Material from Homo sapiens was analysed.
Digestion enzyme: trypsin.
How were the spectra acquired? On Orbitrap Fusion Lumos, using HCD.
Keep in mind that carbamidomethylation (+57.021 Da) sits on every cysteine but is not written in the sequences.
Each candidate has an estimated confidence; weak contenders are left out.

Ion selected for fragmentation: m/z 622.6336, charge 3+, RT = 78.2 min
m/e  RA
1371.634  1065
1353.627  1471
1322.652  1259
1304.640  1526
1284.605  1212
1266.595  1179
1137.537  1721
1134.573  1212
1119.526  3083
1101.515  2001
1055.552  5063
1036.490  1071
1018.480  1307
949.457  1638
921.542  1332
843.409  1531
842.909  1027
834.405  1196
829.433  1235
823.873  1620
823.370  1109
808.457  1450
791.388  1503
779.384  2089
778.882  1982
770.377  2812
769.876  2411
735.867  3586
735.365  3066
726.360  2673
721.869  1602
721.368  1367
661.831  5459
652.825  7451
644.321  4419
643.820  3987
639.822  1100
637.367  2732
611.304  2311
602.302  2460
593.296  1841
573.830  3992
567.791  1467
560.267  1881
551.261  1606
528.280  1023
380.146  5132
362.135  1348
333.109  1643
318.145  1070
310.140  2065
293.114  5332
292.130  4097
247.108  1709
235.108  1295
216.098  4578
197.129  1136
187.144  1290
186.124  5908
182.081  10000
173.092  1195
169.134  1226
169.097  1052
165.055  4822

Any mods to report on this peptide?
None to report.

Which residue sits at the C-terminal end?
Y, tyrosine.

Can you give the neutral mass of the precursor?
M = (m/z − 1.00728) × 3 = 1864.879 Da.

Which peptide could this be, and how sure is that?
GKPVYHFFGTSTFSQY
Confidence in the match: 0.99

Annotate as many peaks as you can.
- 182.081: y1
- 310.140: y2
- 186.124: b2
- 829.433: b7
- 1134.573: b10
- 567.791: b10++
- 611.304: b11++
- 1322.652: b12
- 661.831: b12++
- 735.365: b13++
- 778.882: b14++
- 842.909: b15++
- 292.130: y2-H2O
- 293.114: y2-NH3
- 380.146: y3-NH3
- 169.097: b2-NH3
- 528.280: b5-NH3
- 602.302: b11-H2O++
- 1304.640: b12-H2O
- 652.825: b12-H2O++
- 726.360: b13-H2O++
- 769.876: b14-H2O++
- 169.134: int(PV-CO)
- 197.129: int(PV)
- 216.098: int(SQ)
- 235.108: int(FS)
- 644.321: int(PVYHF)
- 791.388: int(PVYHFF)
- 735.867: b13++ isotope
- 770.377: b14-H2O++ isotope
- 779.384: b14++ isotope
- 843.409: b15++ isotope

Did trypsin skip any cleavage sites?
No site was missed.

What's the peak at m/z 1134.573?
m/z 1134.573 is assigned as b10, that is, the first 10 residues (GKPVYHFFGT), charge 1+.

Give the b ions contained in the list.
b2, b7, b10, b11, b12, b13, b14 and b15.